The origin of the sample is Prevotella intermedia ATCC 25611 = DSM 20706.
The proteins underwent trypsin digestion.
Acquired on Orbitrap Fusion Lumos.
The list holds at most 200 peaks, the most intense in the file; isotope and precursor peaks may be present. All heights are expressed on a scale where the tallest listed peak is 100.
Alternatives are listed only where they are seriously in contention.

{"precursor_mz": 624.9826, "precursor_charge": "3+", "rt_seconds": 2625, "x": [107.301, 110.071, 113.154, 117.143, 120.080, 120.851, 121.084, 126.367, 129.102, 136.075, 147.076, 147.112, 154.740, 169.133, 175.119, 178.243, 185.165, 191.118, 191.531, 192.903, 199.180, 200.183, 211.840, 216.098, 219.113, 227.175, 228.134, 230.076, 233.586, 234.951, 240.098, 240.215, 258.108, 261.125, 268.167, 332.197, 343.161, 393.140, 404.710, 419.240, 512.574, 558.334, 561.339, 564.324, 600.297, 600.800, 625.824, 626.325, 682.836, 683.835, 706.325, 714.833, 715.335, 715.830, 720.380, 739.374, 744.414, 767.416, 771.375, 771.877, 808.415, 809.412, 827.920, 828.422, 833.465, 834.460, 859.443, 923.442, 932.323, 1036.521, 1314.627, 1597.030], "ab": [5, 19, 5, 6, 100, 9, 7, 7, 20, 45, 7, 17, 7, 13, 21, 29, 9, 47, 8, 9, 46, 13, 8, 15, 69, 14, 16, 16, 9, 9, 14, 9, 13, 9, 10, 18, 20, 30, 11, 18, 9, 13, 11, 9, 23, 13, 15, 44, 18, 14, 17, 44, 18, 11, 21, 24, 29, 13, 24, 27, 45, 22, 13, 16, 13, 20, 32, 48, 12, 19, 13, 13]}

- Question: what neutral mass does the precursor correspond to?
  Result 1871.926 Da; calc: (m/z − 1.00728) × 3.

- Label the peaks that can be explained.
  175.12  y1 +R
419.24  y3 +PF
808.42  y7
404.71  y7++
923.44  y8 +D
1036.52  y9 +L
600.30  y10++ +Y
1314.63  y11 +D
714.83  y12++ +N
771.38  y13++ +I
827.92  y14++ +I
219.11  b2 +FA
332.20  b3 +I
744.41  y7-CH4SO
859.44  y8-CH4SO
682.84  y12-CH4SO++
706.33  y12-NH3++
739.37  y13-CH4SO++
191.12  a2
199.18  II-CO internal
227.18  II internal
228.13  IN internal
230.08  ND internal
343.16  IND internal
393.14  NDY internal
120.08  F immonium
136.08  Y immonium
121.08  F immonium iso1
200.18  II-CO internal iso1
600.80  y10++ iso1
715.34  y12++ iso1
771.88  y13++ iso1
809.41  y7 iso1
828.42  y14++ iso1

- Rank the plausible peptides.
  1) FAIINDYLDGGM[Oxidation]KPFR [99%]